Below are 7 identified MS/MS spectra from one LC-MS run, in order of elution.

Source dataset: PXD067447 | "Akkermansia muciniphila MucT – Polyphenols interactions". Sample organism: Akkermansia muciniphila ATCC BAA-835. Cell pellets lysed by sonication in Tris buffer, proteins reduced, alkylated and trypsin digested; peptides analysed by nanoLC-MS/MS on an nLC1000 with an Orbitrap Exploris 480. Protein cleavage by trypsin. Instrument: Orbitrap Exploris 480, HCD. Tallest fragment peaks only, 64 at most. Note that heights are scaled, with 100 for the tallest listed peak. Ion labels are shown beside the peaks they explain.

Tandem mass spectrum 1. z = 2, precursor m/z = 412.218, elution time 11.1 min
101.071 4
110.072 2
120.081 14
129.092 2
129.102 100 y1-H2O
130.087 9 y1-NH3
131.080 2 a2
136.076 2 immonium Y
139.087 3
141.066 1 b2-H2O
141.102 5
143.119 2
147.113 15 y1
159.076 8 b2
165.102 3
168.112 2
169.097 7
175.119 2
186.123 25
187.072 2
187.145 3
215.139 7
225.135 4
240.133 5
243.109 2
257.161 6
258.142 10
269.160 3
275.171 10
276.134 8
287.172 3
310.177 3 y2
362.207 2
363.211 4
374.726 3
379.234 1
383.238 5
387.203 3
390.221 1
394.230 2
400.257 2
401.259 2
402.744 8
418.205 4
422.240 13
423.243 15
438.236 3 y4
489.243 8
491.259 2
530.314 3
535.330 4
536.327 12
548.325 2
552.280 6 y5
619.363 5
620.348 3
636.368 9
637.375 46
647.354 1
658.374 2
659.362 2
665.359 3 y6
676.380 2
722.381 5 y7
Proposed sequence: TGLNGAYK
Chance of being right: 0.90
Modified residues: none
Likely interfering peptide: GKTLFQK (2+), giving b2 at 186.123, y2 at 275.171, b3 at 287.172, b4 at 400.257, y3 at 422.240, y5 at 636.368

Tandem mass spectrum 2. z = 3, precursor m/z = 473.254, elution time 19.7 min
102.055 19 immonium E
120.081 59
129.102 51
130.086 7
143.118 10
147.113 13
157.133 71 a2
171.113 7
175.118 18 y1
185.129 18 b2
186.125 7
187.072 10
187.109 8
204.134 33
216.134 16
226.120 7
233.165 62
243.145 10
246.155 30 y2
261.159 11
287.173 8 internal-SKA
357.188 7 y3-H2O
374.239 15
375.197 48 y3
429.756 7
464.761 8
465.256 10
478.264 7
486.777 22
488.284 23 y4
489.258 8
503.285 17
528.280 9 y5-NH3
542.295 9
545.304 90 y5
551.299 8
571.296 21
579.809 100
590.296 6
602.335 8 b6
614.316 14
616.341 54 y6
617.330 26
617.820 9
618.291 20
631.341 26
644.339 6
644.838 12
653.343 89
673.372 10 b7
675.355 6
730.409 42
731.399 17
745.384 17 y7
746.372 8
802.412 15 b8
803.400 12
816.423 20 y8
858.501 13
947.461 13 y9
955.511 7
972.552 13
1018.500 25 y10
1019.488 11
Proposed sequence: AISKAMAEAGLEAR
Chance of being right: 0.99
Modified residues: none

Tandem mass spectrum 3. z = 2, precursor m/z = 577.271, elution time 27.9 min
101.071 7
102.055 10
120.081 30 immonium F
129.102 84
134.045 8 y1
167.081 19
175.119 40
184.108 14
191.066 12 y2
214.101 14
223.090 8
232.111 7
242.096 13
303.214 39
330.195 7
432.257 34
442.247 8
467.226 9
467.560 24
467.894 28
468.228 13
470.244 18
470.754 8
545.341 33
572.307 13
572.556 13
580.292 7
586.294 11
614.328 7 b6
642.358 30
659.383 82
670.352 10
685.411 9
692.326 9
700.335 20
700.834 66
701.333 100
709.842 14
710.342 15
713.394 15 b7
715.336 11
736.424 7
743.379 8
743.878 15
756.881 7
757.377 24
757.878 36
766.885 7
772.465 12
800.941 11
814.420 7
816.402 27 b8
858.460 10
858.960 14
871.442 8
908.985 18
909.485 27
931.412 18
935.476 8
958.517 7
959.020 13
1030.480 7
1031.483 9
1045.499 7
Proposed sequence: TARDLGVCFGD
Chance of being right: 0.90
Modified residues: none
Likely interfering peptide: QMKVTDETVRNDLINLEKR (4+), giving y1 at 175.119, y2 at 303.214, y3 at 432.257, y4 at 545.341, y5 at 659.383, y6 at 772.465

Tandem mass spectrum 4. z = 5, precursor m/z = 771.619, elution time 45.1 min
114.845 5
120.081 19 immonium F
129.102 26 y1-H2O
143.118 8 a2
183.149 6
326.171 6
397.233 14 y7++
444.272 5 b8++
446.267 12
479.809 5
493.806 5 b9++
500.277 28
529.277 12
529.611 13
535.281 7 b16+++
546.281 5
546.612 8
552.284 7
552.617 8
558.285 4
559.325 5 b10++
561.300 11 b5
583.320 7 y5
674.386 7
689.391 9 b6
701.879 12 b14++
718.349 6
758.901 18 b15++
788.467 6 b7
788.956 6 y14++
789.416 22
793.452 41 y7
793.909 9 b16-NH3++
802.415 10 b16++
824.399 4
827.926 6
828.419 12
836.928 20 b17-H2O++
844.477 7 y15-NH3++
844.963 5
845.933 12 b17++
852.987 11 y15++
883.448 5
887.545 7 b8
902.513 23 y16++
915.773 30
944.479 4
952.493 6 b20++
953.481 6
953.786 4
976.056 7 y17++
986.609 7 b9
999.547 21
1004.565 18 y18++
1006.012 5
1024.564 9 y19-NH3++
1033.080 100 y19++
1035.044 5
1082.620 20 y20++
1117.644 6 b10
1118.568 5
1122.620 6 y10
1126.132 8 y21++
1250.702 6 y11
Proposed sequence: GLKFDKVVVMGNGGNSSVGGFVQNLVKDTLPLHELGK
Chance of being right: 0.99
Modified residues: none

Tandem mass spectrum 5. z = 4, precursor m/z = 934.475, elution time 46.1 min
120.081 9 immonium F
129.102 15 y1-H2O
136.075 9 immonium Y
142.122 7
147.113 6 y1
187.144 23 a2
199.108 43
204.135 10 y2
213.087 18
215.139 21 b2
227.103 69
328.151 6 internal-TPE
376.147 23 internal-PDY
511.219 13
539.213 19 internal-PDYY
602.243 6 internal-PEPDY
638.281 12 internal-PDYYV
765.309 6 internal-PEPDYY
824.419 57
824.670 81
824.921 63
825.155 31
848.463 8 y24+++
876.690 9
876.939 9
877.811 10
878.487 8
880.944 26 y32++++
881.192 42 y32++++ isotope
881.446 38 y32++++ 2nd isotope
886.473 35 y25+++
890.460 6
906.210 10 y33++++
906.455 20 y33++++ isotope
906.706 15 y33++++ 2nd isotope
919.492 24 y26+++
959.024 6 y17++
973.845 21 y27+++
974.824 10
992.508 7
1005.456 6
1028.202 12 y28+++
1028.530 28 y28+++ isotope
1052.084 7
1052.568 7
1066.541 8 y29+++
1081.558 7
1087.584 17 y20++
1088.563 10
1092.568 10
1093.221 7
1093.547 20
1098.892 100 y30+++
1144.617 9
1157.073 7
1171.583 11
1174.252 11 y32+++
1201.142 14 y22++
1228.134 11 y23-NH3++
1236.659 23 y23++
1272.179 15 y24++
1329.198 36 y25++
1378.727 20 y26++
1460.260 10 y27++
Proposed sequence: ITPEPDYYVNAANLAADEFLARNQRPAAAQFLGK
Chance of being right: 0.90
Modified residues: none

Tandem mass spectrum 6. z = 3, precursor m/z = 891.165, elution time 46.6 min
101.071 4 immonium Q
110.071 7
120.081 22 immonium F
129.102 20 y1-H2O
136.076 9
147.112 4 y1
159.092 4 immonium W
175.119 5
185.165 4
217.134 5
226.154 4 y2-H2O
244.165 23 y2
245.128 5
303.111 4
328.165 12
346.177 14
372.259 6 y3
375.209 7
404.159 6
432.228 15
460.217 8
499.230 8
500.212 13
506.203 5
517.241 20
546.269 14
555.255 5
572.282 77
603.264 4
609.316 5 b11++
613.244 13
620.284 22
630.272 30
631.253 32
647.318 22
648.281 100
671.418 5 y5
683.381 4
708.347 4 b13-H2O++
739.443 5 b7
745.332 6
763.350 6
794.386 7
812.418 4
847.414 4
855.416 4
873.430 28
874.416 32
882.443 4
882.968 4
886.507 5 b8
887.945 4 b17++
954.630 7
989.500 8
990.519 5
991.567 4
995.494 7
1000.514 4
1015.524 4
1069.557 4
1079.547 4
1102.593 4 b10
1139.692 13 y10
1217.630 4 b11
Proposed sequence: LGRELGLFCIDESVGQGLILWKPK
Chance of being right: 0.90
Modified residues: none

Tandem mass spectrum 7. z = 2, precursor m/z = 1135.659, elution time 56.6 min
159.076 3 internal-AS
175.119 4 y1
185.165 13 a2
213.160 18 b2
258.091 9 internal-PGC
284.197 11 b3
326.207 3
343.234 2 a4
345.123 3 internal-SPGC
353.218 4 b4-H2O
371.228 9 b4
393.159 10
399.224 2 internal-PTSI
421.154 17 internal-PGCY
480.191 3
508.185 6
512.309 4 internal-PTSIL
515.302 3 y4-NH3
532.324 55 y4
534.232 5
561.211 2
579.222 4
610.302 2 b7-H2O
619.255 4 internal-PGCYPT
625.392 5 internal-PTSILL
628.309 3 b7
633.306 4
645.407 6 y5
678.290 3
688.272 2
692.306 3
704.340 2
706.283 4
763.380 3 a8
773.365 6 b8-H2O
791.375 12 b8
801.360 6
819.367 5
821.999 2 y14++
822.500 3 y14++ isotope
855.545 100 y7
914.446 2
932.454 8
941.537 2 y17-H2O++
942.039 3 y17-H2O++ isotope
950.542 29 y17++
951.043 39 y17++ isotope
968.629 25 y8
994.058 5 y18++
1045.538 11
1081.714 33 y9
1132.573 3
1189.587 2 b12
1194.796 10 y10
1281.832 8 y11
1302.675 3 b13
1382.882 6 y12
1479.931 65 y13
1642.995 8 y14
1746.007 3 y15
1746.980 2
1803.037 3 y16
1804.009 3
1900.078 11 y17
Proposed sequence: IVASPGCYPTSILLPLIPLFR
Chance of being right: 0.99
Modified residues: none